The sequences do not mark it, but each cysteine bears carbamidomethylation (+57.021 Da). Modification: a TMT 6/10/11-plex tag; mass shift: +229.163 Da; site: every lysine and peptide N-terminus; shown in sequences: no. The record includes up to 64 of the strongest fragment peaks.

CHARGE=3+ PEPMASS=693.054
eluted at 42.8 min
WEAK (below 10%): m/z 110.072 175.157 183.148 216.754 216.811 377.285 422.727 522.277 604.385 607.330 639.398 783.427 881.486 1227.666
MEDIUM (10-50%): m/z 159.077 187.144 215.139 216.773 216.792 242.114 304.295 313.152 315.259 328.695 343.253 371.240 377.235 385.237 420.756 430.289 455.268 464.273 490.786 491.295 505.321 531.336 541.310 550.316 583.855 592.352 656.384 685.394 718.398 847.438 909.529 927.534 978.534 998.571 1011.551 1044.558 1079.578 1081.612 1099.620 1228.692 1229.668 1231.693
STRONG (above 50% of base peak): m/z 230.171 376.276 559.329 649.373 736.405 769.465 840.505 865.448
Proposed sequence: SLEPIASATLESGSEK
ID confidence: 98%
Alternative assignments: none close
Modified residues: only the fixed ones
Chemical formula: C84[13C]8H155N19[15N]2O32
Intensity explained: 61%
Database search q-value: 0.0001
Precursor neutral mass: 2076.140 Da
Order taken from the database: S1-L2
What each peak is: 159.08 (internal-AS), 187.14 (internal-TL-CO), 215.14 (internal-TL), 230.17 (tag ion), 376.28 (y1), 430.29 (b2), 505.32 (y2), 531.34 (a3), 559.33 (b3), 592.35 (y3), 649.37 (y4), 656.38 (b4), 718.40 (y5-H2O), 736.41 (y5), 769.47 (b5), 840.51 (b6), 847.44 (y6-H2O), 865.45 (y6), 909.53 (b7-H2O), 927.53 (b7), 978.53 (y7), 998.57 (b8), 1079.58 (y8), 1081.61 (b9-H2O), 1099.62 (b9)

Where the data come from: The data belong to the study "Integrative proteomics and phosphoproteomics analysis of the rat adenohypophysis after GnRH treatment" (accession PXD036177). Sample: Rattus norvegicus. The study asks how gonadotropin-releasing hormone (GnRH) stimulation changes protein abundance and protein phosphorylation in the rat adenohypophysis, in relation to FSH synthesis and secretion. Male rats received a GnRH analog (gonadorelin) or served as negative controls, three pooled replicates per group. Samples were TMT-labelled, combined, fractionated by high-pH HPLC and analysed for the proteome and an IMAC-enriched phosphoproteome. Recorded for this sample: material: adenohypophysis; multiplexed conditions: negative control and GnRH (gonadorelin) treated. Proteolytic enzyme: trypsin. The spectra come from Q Exactive HF, and fragmentation was by HCD.